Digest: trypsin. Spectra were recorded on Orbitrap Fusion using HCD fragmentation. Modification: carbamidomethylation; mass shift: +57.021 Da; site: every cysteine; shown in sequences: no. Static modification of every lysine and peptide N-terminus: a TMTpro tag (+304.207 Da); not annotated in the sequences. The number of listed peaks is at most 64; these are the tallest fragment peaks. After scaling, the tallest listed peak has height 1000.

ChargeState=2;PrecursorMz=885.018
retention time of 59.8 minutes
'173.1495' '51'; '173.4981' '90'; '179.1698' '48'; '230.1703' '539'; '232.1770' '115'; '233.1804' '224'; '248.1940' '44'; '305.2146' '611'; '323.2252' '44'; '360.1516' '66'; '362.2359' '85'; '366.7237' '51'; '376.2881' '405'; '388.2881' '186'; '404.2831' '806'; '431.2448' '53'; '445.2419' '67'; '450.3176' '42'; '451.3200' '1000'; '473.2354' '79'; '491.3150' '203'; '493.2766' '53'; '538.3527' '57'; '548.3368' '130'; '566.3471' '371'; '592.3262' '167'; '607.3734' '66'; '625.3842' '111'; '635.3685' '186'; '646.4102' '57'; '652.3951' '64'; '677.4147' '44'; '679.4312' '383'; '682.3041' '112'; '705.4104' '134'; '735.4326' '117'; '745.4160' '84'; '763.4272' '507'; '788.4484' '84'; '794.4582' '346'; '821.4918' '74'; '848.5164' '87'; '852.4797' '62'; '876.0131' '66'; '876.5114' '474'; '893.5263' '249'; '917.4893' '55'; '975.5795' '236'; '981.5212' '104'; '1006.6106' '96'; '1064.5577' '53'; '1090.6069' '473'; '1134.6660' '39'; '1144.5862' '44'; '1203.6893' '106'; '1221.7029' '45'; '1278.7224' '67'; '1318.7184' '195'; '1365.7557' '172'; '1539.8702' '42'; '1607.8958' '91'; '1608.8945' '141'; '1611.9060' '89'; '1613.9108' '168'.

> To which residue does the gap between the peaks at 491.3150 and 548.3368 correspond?
The match is glycine (G): gap 57.0218, residue mass 57.0215.

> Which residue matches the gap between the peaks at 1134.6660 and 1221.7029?
A gap of 87.0369 fits serine (S), residue mass 87.0320.

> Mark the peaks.
451.3200 y1 +K
566.3471 y2 +D
679.4312 y3 +I
794.4582 y4 +D
893.5263 y5 +V
1006.6106 y6 +I
1134.6660 y7 +Q
1221.7029 y8 +S
1278.7224 y9 +G
1365.7557 y10 +S
404.2831 b1 +V
491.3150 b2 +S
548.3368 b3 +G
635.3685 b4 +S
763.4272 b5 +Q
876.5114 b6 +I
975.5795 b7 +V
1090.6069 b8 +D
1203.6893 b9 +I
1318.7184 b10 +D
745.4160 b5-18
376.2881 a1
607.3734 a4
735.4326 a5
848.5164 a6
876.0131 parent-18^2
360.1516 int. SGSQ
305.2146 tag ion

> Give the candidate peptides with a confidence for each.
VSGSQIVDIDK
Confidence: 99%